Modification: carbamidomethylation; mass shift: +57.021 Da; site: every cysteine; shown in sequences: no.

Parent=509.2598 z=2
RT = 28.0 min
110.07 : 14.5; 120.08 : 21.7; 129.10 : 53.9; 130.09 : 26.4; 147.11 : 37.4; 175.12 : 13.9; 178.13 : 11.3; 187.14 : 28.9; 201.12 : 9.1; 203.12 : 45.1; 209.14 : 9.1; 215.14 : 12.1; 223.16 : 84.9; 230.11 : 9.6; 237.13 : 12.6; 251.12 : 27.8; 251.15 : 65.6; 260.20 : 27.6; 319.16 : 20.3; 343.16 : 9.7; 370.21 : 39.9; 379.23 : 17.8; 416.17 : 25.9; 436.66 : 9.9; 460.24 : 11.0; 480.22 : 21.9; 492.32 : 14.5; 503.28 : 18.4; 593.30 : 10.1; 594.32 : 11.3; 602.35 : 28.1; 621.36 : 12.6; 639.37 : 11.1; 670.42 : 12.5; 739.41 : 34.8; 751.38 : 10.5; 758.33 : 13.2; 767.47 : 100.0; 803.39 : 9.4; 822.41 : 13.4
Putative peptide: FMHVNELK
Conf.: 0.90
Molecular formula: C46H72N12O12S
Monoisotopic mass: 1016.5113 Da
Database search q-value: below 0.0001
Neutral mass: 1016.505 Da
Residues the ladder does not order: F1-M2, N5-E6
Fragment annotation: immonium H at 110.07, immonium F at 120.08, y1-H2O at 129.10, y1-NH3 at 130.09, y1 at 147.11, a2 at 251.12, y2 at 260.20, int(VNE) at 343.16, y6^2 at 370.21, b3 at 416.17, int(HVNE) at 480.22, y4 at 503.28, y5 at 602.35, y6 at 739.41, b6 at 758.33

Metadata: Derived from Moorella thermoacetica ATCC 39073. Experimental condition: strain: ATCC 39073. The digesting enzyme was trypsin. The fragmentation method was HCD, and the measurements were made on Orbitrap Fusion Lumos.